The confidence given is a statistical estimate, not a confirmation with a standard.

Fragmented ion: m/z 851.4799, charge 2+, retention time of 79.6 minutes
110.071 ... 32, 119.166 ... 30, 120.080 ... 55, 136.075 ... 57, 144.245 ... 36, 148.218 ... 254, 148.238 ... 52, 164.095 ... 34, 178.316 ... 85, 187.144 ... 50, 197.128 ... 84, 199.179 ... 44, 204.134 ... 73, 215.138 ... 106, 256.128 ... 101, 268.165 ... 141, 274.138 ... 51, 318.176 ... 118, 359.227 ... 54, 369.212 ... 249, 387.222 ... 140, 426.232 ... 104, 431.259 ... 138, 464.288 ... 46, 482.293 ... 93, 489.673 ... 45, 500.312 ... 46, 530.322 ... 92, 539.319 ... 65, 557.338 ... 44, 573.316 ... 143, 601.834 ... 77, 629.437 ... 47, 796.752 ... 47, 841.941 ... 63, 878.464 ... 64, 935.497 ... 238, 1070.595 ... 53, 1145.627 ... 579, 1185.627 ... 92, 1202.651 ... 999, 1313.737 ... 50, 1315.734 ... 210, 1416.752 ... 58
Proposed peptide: ITATLGPLGSNFVLNGK (confidence 99%)
Calculated mass: 1700.9461 Da | Mass error: -0.5 ppm | Bond coverage: 10 of 16 | Residues whose order the peaks leave open: I1-T2, A3-T4, P7-L8, S10-F12, G16-K17
What each peak is:
immonium F: 120.080
a2: 187.144
b2-H2O: 197.128
y2: 204.134
b2: 215.138
internal TAT-H2O: 256.128
b3-H2O: 268.165
internal TAT: 274.138
y3: 318.176
a4: 359.227
b4-H2O: 369.212
b4: 387.222
y4: 431.259
b5-H2O: 482.293
b5: 500.312
y5: 530.322
b6-H2O: 539.319
y11++: 573.316
y12++: 601.834
y8: 878.464
y9: 935.497
y11: 1145.627
y12-NH3: 1185.627
y12: 1202.651
y13: 1315.734

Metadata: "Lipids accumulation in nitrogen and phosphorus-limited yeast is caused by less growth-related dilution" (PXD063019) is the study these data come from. Species listed for the study: Yarrowia lipolytica and Rhodotorula toruloides. The sample: strain: IFO0880; material: cells; method: label-free data-dependent acquisition, Orbitrap Fusion Lumos. Proteolysis was carried out with trypsin. Fragmented by HCD.